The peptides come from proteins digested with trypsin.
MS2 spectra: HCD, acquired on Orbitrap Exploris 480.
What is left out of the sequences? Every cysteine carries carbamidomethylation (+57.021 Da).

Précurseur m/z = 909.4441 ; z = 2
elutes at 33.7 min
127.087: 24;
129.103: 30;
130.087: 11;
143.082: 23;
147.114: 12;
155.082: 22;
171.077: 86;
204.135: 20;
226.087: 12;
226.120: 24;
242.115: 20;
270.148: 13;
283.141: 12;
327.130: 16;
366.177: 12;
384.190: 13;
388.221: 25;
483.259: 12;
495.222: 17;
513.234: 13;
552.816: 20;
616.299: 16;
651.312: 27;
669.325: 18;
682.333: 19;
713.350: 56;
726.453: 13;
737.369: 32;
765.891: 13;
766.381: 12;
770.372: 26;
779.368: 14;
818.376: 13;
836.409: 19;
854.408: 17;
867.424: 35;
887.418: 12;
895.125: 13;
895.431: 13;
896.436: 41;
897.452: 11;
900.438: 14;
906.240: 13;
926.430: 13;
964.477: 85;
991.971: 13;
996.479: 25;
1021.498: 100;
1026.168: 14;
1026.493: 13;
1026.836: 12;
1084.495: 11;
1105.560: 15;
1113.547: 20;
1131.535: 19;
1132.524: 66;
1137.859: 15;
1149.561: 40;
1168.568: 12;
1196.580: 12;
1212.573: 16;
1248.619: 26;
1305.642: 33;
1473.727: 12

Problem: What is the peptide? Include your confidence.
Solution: GETGPAGVQGPPGPPGEEGK
Confidence: secure, 99%

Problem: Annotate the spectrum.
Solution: y11 1021.498; y10 964.477; y12-17 1132.524; y7 713.350; y12 1149.561; y9 867.424; y14 1305.642; y16^2 737.369; y1-18 129.103; b8-18 651.312; y13 1248.619; y8 770.372; internal GPA 226.120; internal GP-28 127.087; internal GP 155.082; y2 204.135; y12-18 1131.535; b8 669.325; b10 854.408; b6-18 495.222; y6 616.299; b4-18 327.130; b9-18 779.368; precursor-18^2 900.438; y17^2 765.891; b6 513.234; internal QGP 283.141; y1 147.114; y16 1473.727; y1-17 130.087